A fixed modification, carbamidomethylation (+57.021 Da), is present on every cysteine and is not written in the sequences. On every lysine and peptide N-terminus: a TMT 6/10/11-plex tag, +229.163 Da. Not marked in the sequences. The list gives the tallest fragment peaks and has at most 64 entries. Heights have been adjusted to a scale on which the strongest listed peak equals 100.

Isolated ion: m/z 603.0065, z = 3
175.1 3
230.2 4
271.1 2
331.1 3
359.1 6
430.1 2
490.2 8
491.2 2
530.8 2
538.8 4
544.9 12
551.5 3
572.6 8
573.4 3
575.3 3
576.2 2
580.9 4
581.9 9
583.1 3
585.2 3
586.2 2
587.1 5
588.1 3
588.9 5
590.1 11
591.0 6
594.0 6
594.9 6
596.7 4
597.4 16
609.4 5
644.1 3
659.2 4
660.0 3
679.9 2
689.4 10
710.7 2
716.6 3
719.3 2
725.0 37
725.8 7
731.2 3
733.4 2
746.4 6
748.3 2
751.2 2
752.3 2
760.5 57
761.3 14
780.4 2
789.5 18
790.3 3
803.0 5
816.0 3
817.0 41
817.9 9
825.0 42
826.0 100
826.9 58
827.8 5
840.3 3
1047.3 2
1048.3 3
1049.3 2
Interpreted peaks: {"175.1": "y1", "430.1": "y4", "590.1": "y5", "719.3": "y6", "538.8": "y7++", "659.2": "y9++", "490.2": "b2", "731.2": "b4", "544.9": "b5++", "609.4": "b6++", "689.4": "b7++", "760.5": "b9++", "817.0": "b10++", "585.2": "b3-H2O", "331.1": "a1", "575.3": "a3", "725.0": "y10++ or b8++", "597.4": "precursor-H2O+++", "491.2": "b2 13C", "591.0": "y5 13C"}
Match: EMIQKECAAIR - 99%
Molecular formula: C71[13C]8H137N19[15N]2O22S2
From protein: AP-1 complex subunit gamma-1 (AP1G1, O43747)
Residues: 25-35
Organism: Homo sapiens

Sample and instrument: Material from Homo sapiens was analysed. Recorded for this sample: material: cultured cells (cell lysate); medium: RPMI with 10% FBS. The protease used was trypsin. Mass spectrometer: Orbitrap Fusion Lumos. Fragmentation method: CID. Low-resolution MS/MS; allow 0.5 m/z on fragment masses.